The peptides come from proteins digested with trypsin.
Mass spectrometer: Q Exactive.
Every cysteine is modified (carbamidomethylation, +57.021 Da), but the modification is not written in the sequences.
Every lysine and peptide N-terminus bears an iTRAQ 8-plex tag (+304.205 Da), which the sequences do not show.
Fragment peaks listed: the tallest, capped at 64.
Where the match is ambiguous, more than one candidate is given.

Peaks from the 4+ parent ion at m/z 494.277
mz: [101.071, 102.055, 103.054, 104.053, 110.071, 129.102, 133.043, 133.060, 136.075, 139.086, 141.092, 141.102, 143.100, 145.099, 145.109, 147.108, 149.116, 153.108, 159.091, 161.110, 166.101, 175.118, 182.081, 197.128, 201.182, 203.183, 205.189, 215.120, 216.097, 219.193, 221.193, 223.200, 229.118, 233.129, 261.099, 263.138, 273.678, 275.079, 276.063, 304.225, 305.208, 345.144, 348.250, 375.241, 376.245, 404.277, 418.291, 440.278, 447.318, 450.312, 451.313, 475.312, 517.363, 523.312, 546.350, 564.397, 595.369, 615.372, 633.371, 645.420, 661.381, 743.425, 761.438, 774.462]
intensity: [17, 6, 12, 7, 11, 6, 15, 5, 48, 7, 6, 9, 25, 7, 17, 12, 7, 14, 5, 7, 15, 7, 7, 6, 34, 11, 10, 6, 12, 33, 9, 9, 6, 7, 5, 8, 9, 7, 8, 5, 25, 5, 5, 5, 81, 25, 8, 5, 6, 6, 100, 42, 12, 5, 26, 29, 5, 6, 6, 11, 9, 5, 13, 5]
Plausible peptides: {"AVASQLDCNFLK": "99%"}
Modified residues: only the fixed ones; Elemental formula: C73[13C]14H144N22[15N]2O25S; Matched intensity: 41%; Bond coverage: 6 of 11; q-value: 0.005; Measured neutral mass: 1973.079 Da
Labelled peaks: 101.071 [immonium Q] | 133.043 [immonium C(cam)] | 305.208 [whole tag] | 348.250 [a1] | 376.245 [b1] | 447.318 [a2] | 451.313 [y1] | 475.312 [b2] | 546.350 [b3] | 564.397 [y2] | 615.372 [b4-H2O] | 743.425 [b5-H2O] | 761.438 [b5]